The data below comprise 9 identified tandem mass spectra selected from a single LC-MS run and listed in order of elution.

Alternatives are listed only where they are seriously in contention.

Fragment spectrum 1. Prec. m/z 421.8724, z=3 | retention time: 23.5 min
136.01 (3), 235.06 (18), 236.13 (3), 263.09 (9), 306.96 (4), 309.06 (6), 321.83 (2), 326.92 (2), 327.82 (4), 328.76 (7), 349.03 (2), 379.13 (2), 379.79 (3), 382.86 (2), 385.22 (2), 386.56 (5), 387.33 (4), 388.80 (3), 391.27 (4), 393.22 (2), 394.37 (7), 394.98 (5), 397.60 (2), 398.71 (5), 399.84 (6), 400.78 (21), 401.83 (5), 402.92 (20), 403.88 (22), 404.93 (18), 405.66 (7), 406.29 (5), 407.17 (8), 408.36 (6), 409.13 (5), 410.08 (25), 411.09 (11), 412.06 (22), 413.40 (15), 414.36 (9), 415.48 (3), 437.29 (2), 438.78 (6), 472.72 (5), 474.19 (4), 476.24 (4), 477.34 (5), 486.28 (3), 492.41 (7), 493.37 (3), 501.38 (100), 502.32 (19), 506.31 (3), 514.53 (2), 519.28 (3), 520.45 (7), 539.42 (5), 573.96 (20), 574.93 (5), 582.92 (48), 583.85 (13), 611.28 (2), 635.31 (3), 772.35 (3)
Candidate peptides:
1) VYTKHEDM[Oxidation]PK, probability 98%
Mods: oxidation on M8
Error: -0.9 ppm
Species: Streptococcus agalactiae
Neutral mass: 1262.595 Da
Interpreted peaks:
136.01  imm(Y)
235.06  a2
263.09  b2
391.27  y3
501.38  y8^2
506.31  y4
573.96  y9-H2O^2
582.92  y9^2
635.31  y5
772.35  y6

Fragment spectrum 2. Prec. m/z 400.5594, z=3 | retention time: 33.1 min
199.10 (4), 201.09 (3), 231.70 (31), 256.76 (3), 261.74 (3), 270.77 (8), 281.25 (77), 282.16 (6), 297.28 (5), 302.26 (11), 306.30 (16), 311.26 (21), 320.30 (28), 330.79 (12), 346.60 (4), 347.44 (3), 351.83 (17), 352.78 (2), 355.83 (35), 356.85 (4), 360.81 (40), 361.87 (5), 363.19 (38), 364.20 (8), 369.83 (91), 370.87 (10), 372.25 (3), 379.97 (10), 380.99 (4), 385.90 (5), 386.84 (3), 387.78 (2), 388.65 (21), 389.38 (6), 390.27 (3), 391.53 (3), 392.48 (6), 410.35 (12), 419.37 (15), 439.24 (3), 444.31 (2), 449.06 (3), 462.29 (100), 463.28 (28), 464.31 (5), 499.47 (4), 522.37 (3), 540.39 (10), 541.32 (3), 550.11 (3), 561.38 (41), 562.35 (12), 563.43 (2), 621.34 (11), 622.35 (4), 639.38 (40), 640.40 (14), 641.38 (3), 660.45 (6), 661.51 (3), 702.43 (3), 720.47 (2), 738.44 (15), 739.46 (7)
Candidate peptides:
1) TTHVTVVVSEK, probability 99%
Mods: none
Error: +0.5 ppm
Neutral mass: 1198.656 Da
Interpreted peaks:
231.70  y4^2
270.77  b5^2
281.25  y5^2
311.26  b6-H2O^2
320.30  b6^2
330.79  y6^2
360.81  b7-H2O^2
363.19  y3
364.20  y3 13C
369.83  b7^2
410.35  b8-H2O^2
419.37  b8^2
439.24  b4
444.31  y4-H2O
462.29  y4
463.28  y4 13C
499.47  y9^2
540.39  b5
541.32  b5 13C
561.38  y5
562.35  y5 13C
621.34  b6-H2O
622.35  b6-H2O 13C
639.38  b6
640.40  b6 13C
660.45  y6
661.51  y6 13C
720.47  b7-H2O
738.44  b7
739.46  b7 13C

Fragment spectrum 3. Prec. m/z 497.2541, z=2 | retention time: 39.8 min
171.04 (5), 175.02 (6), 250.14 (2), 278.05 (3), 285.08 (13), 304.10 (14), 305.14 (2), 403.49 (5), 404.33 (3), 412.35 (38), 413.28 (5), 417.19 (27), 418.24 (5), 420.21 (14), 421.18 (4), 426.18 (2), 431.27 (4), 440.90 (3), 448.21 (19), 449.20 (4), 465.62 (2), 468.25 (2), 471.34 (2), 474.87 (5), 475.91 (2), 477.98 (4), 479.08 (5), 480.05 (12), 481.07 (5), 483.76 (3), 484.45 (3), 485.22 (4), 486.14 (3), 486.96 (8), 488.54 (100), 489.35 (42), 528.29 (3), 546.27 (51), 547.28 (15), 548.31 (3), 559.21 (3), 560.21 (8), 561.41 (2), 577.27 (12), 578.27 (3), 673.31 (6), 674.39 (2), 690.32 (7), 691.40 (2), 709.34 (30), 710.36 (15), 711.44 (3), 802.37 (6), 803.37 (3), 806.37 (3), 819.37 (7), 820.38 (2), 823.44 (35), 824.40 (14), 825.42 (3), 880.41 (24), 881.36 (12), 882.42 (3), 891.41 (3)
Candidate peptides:
1) LGNYELER, probability 99%
Mods: none
Error: +0.9 ppm
Neutral mass: 992.494 Da
Interpreted peaks:
171.04  b2
175.02  y1
285.08  b3
304.10  y2
412.35  y6^2
417.19  y3
418.24  y3 13C
420.21  a4
431.27  b4-NH3
448.21  b4
449.20  b4 13C
488.54  prec-H2O^2
528.29  y4-H2O
546.27  y4
547.28  y4 13C
559.21  b5-H2O
560.21  b5-NH3
577.27  b5
578.27  b5 13C
673.31  b6-NH3
674.39  b6-NH3 13C
690.32  b6
709.34  y5
710.36  y5 13C
802.37  b7-NH3
803.37  b7-NH3 13C
806.37  y6-NH3
819.37  b7
820.38  b7 13C
823.44  y6
824.40  y6 13C
880.41  y7
881.36  y7 13C

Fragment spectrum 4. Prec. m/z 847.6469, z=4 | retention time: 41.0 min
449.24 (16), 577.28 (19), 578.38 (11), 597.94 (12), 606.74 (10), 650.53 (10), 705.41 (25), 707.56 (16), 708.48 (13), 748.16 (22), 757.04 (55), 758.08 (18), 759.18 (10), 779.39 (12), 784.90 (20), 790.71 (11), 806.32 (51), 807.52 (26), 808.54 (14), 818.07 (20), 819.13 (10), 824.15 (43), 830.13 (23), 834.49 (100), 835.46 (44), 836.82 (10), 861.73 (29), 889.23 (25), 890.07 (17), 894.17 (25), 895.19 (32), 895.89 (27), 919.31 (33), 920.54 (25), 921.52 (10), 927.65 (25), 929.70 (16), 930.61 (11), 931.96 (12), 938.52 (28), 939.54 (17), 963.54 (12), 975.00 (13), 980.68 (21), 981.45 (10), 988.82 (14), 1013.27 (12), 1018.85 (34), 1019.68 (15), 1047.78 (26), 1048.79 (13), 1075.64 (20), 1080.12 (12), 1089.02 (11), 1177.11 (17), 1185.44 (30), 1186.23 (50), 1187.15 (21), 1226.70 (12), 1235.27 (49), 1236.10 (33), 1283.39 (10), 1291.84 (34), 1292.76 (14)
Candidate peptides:
1) ASTAEHSANQTNSNVNQVANDSEVITQQNSTK, probability 90%
Mods: none
Error: +0.4 ppm
Neutral mass: 3386.558 Da
Interpreted peaks:
449.24  y4
577.28  y5
606.74  b12^2
650.53  b13^2
705.41  y6
707.56  b14^2
757.04  b15^2
806.32  y7
807.52  y7 13C
919.31  y8
927.65  b18^2
938.52  y17^2
1185.44  b23^2
1235.27  b24^2
1291.84  b25^2

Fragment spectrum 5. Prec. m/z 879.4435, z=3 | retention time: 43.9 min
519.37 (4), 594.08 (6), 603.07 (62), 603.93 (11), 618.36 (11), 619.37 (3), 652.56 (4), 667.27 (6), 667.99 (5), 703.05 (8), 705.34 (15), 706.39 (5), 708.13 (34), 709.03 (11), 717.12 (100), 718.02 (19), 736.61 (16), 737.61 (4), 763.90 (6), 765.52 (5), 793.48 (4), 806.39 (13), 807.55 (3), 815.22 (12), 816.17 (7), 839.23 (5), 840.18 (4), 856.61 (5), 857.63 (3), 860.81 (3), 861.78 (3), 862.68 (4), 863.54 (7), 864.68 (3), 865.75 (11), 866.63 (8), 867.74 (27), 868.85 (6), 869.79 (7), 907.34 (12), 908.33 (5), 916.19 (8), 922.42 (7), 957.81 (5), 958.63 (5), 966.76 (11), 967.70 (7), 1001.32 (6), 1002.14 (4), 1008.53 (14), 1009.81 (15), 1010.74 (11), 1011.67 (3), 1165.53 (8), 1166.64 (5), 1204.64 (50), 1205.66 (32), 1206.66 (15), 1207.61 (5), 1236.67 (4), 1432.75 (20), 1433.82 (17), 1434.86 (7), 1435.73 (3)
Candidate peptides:
1) VETGASPEHVSAPAVPVTTTSPATDSK, probability 90%
Mods: none
Error: +4.2 ppm
Neutral mass: 2635.309 Da
Interpreted peaks:
603.07  y12^2
618.36  y6
619.37  y6 13C
652.56  y13^2
667.27  b14^2
705.34  y7
706.39  y7 13C
708.13  b15-H2O^2
717.12  b15^2
736.61  y15^2
765.52  b16^2
806.39  y8
807.55  y8 13C
815.22  b17^2 or y17^2
865.75  b18^2
907.34  y9 or b19-H2O^2
916.19  b19^2
966.76  b20^2
1008.53  y10
1009.81  b21^2
1165.53  b12
1166.64  b12 13C
1204.64  y12
1205.66  y12 13C
1236.67  b26-H2O^2
1432.75  b15
1433.82  b15 13C

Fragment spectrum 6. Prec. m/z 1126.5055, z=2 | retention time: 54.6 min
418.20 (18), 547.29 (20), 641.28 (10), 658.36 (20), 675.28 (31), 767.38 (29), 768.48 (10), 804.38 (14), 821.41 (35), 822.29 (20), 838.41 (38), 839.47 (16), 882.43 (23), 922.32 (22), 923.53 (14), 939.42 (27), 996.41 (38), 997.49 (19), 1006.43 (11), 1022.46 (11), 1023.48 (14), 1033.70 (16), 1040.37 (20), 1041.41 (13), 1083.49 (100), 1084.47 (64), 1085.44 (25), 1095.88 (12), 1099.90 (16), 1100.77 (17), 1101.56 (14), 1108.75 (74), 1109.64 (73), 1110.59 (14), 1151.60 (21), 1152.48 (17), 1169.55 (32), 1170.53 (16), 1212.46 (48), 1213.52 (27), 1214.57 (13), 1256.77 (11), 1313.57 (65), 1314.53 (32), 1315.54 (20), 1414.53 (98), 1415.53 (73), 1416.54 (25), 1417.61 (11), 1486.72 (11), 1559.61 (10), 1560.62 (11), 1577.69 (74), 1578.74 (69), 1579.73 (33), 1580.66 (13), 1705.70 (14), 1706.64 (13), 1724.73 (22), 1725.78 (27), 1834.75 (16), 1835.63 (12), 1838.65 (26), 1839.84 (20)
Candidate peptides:
1) ADNINFYTTESNDGYEGTLK, probability 99%
Mods: none
Error: +2.1 ppm
Neutral mass: 2250.996 Da
Interpreted peaks:
418.20  y4
547.29  y5
658.36  b6-NH3
675.28  b6
767.38  y7
768.48  y7 13C
821.41  b7-NH3
822.29  b7-NH3 13C
838.41  b7
839.47  b7 13C
882.43  y8
922.32  b8-NH3
939.42  b8
996.41  y9
997.49  y9 13C
1022.46  b9-H2O
1023.48  b9-NH3
1033.70  y18^2
1040.37  b9
1041.41  b9 13C
1083.49  y10
1084.47  y10 13C
1169.55  b10
1170.53  b10 13C
1212.46  y11
1213.52  y11 13C
1313.57  y12
1314.53  y12 13C
1414.53  y13
1415.53  y13 13C
1560.62  y14-NH3
1577.69  y14
1578.74  y14 13C
1705.70  b15
1706.64  b15 13C
1724.73  y15
1725.78  y15 13C
1834.75  b16
1835.63  b16 13C

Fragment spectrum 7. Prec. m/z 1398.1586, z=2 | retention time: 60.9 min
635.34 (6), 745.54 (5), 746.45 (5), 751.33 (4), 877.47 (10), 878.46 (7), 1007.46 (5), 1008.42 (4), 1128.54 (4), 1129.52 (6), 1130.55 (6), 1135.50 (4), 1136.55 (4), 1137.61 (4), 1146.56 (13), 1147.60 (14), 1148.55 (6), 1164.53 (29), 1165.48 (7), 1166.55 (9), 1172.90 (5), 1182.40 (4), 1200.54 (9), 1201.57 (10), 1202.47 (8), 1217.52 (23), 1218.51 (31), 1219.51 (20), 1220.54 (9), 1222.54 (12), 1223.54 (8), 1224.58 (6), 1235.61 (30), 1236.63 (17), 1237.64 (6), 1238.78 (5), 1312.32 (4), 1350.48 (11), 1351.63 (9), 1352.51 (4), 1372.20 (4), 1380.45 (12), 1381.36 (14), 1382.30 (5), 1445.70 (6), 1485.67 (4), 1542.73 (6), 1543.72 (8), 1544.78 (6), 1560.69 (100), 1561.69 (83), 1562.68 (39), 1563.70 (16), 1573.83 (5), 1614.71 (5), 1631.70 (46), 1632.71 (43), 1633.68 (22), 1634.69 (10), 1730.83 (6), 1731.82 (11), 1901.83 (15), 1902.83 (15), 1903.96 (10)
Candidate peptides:
1) ATFDNTIMGNVAPIQSQEQDSNGMVK, probability 90%
Mods: none
Error: +4.5 ppm
Species: Streptococcus agalactiae
Neutral mass: 2794.303 Da
Interpreted peaks:
635.34  y6
877.47  b8-NH3
1007.46  y9
1135.50  y10
1136.55  a11
1146.56  b11-H2O
1147.60  b11-NH3
1148.55  b11-NH3 13C
1164.53  b11
1165.48  b11 13C
1217.52  b12-H2O
1218.51  b12-NH3
1219.51  b12-NH3 13C
1222.54  y11
1223.54  y11 13C
1235.61  b12
1236.63  b12 13C
1350.48  y12
1351.63  y12 13C
1445.70  b14
1542.73  y14-H2O
1543.72  y14-NH3
1544.78  y14-NH3 13C
1560.69  y14
1561.69  y14 13C
1573.83  b15
1614.71  y15-NH3
1631.70  y15
1632.71  y15 13C
1730.83  y16
1901.83  y18
1902.83  y18 13C

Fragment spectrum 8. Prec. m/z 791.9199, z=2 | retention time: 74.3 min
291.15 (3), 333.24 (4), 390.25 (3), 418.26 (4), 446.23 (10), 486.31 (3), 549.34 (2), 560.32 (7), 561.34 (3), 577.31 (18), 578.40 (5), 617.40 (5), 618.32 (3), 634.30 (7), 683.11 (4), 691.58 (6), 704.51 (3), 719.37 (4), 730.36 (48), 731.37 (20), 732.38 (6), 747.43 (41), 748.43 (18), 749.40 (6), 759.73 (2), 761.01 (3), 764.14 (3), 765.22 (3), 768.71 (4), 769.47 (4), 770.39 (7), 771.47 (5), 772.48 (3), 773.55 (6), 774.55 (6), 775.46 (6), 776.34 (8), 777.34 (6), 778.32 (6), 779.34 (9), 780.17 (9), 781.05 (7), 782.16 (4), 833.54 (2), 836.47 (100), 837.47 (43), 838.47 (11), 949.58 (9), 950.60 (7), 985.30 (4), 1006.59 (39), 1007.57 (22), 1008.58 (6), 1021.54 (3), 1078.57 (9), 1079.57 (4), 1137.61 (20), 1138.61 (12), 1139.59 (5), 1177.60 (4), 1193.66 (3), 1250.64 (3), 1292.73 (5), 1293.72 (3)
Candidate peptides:
1) AFNIMGIPSYVVSGK, probability 99%
Mods: none
Error: +1.7 ppm
Neutral mass: 1581.825 Da
Interpreted peaks:
291.15  y3
333.24  b3
390.25  y4
418.26  a4
446.23  b4
549.34  a5
560.32  b5-NH3
561.34  b5-NH3 13C
577.31  b5
578.40  b5 13C
634.30  b6
730.36  b7-NH3
731.37  b7-NH3 13C
747.43  b7
748.43  b7 13C
836.47  y8
837.47  y8 13C
949.58  y9
1006.59  y10
1007.57  y10 13C
1137.61  y11
1138.61  y11 13C
1193.66  b11
1250.64  y12
1292.73  b12
1293.72  b12 13C

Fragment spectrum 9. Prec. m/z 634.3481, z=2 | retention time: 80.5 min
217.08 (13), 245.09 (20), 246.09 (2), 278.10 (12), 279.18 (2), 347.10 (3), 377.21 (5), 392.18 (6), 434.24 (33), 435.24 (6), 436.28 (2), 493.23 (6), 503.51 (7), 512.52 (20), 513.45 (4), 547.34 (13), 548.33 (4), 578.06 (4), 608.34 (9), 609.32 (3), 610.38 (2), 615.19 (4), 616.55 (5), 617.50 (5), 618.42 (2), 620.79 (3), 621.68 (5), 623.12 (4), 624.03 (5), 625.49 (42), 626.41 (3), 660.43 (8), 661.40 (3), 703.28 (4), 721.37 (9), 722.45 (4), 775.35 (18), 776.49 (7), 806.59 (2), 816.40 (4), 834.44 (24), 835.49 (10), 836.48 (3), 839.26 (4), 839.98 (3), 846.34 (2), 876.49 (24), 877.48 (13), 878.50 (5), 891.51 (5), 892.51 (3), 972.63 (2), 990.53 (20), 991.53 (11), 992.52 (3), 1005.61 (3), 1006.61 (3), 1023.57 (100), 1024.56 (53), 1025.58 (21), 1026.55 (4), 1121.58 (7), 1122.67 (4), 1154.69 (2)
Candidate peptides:
1) LMFTDILGVMK, probability 99%
Mods: none
Error: +7.9 ppm
Neutral mass: 1266.682 Da
Interpreted peaks:
217.08  a2
245.09  b2
278.10  y2
377.21  y3
392.18  b3
434.24  y4
435.24  y4 13C
493.23  b4
512.52  y9^2
547.34  y5
548.33  y5 13C
608.34  b5
609.32  b5 13C
625.49  prec-H2O^2
660.43  y6
661.40  y6 13C
703.28  b6-H2O
721.37  b6
722.45  b6 13C
775.35  y7
776.49  y7 13C
816.40  b7-H2O
834.44  b7
835.49  b7 13C
876.49  y8
877.48  y8 13C
891.51  b8
892.51  b8 13C
972.63  b9-H2O
990.53  b9
991.53  b9 13C
1005.61  y9-H2O
1006.61  y9-NH3
1023.57  y9
1024.56  y9 13C
1121.58  b10
1122.67  b10 13C
1154.69  y10

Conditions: Organisms in this study: Streptococcus agalactiae FSL S3-026 and Streptococcus dysgalactiae subsp. equisimilis SK1249. The protein sample was treated with trypsin for digestion. MS2 resolution: low (0.5 m/z tolerance).